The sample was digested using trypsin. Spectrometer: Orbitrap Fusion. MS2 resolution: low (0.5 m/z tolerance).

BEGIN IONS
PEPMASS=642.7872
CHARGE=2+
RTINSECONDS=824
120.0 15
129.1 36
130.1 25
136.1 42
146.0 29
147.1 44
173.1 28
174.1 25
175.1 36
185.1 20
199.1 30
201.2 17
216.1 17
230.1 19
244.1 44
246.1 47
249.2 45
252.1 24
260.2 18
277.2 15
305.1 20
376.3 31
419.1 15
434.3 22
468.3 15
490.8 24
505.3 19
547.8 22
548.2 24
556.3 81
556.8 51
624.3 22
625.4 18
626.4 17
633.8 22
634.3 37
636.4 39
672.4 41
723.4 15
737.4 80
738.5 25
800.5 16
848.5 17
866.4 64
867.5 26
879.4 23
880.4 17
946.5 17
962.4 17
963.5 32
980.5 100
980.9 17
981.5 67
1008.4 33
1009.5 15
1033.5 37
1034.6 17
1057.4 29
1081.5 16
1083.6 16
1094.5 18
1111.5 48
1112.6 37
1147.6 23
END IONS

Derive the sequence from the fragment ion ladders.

The precursor at m/z 642.7872, charge 2+, has a neutral mass of 1283.560 Da.

y ladder (C-terminus first), start = water + proton (19.018):
y1 147.1: +128.1 = K/Q
y3 376.3: +229.2 = a gap that could be D + N, or K/Q + T
y4 505.3: +129.0 = E
y5 636.4: +131.1 = M
y6 737.4: +101.0 = T
y7 866.4: +129.0 = E
y8 980.5: +114.1 = N
y9 1111.5: +131.0 = M
Subtract the last y ion from the whole peptide (MH+): 173.1 = a stretch of undetermined residues

b ladder as read from the N-terminus, with a proton (1.007) as the base:
b? 174.1: +173.1 = a stretch of undetermined residues
b? 305.1: +131.0 = M
b? 419.1: +114.0 = N
b? 548.2: +129.1 = E

What the steps support is (173.1 Da)MNETME(229.2 Da)(K/Q); they leave the rest open.

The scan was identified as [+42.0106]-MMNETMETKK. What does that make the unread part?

173.1 Da is [+42.0106]-M, whose residues add up to 173.051.
229.2 Da is TK, whose residues add up to 229.143.
Peptide mass: 1283.556 Da (calculated).

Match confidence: secure
Peak assignments: 129.1 is y1-18, 146.0 is a1, 147.1 is y1, 174.1 is b1, 277.2 is a2, 305.1 is b2, 376.3 is y3, 419.1 is b3, 490.8 is y8^2, 505.3 is y4, 548.2 is b4, 556.3 is y9^2, 633.8 is precursor-18^2, 636.4 is y5, 737.4 is y6, 738.5 is y6+i, 848.5 is y7-18, 866.4 is y7, 867.5 is y7+i, 962.4 is y8-18, 980.5 is y8, 1094.5 is y9-17, 1111.5 is y9, 1112.6 is y9+i